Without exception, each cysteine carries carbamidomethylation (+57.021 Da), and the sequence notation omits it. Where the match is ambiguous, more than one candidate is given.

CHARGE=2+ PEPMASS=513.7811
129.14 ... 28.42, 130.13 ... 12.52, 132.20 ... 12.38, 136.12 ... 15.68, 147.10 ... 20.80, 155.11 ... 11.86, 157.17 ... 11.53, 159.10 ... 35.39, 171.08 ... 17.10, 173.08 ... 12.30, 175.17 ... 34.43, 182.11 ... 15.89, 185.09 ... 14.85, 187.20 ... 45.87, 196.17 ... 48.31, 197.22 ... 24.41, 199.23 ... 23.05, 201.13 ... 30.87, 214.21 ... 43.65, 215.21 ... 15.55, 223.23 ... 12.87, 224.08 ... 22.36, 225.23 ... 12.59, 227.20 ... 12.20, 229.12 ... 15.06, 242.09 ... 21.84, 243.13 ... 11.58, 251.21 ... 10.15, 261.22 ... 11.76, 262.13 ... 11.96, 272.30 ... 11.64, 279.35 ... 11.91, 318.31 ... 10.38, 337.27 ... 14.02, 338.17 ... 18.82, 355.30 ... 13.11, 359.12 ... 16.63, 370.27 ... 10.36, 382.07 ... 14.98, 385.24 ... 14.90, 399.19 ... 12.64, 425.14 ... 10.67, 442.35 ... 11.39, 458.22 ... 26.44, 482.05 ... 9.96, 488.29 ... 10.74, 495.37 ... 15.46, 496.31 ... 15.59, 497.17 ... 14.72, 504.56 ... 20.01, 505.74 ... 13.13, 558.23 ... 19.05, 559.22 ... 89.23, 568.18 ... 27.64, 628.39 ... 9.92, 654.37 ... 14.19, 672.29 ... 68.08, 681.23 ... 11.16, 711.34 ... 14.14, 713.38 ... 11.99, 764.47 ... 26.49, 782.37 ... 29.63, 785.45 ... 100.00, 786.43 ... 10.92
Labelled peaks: 147.10 (y1), 262.13 (y2), 399.19 (y3), 785.45 (y6), 242.09 (b2), 370.27 (b3), 628.39 (b5), 129.14 (y1-H2O), 224.08 (b2-H2O), 214.21 (a2), 786.43 (y6 isotope)
Putative peptide: KLKEEHDK
Probability: 0.95
Chemical formula: C44H75N13O15 | Precursor error: -2.8 ppm | Bonds covered: 5 of 7 | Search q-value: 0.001 | From protein: Ankyrin repeat domain-containing protein 20B (ANKRD20A8P, Q5CZ79) | Position in protein: 432-439 | Species: Homo sapiens | Observed mass: 1025.548 Da | Order not fixed by the main ion series: K1-L2

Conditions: Organism(s): Homo sapiens. Conditions of this sample: run type: fraction series; strain: HCCLM3; material: cultured cells; health: hepatocellular carcinoma; medium: DMEM with 10% fetal bovine serum; extract: whole-cell lysate tryptic peptides, high-pH reversed-phase fractionated; fraction: 2. Digestion of the proteins employed trypsin. Spectra from Q Exactive HF, fragmentation method HCD. Fragments were measured at unit resolution, so match them within 0.5 m/z.